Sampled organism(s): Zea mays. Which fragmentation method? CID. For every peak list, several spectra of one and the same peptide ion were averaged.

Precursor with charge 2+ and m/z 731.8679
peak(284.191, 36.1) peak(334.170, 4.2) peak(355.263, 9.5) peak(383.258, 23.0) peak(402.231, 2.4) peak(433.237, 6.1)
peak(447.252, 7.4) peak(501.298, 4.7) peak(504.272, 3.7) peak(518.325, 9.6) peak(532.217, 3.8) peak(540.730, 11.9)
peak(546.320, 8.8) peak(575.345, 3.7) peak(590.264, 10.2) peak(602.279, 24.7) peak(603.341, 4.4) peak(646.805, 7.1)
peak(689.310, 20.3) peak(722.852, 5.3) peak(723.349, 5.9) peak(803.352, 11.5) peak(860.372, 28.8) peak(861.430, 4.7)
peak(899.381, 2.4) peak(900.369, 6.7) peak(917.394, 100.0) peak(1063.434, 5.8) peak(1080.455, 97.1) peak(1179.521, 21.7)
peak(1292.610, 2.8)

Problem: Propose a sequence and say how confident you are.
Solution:
* GLLVYGGNSPTNDR	near certain

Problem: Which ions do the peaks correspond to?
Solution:
284.191  b3
355.263  a4
383.258  b4
433.237  int. LVYG
518.325  a5
532.217  y10-NH3^2
540.730  y10^2
546.320  b5
575.345  a6
590.264  y11^2
602.279  y5
603.341  b6
646.805  y12^2
689.310  y6
722.852  precursor-H2O^2
723.349  precursor-NH3^2
803.352  y7
860.372  y8
861.430  b9
899.381  y9-H2O
900.369  y9-NH3
917.394  y9
1063.434  y10-NH3
1080.455  y10
1179.521  y11
1292.610  y12

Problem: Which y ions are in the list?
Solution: y5, y6, y7, y8, y9, y10, y11 and y12.

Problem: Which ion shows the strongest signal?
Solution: The annotation at m/z 917.394 is y9, which stands for the last 9 residues (GGNSPTNDR), charge 1+.

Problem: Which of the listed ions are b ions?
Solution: b3, b4, b5, b6 and b9.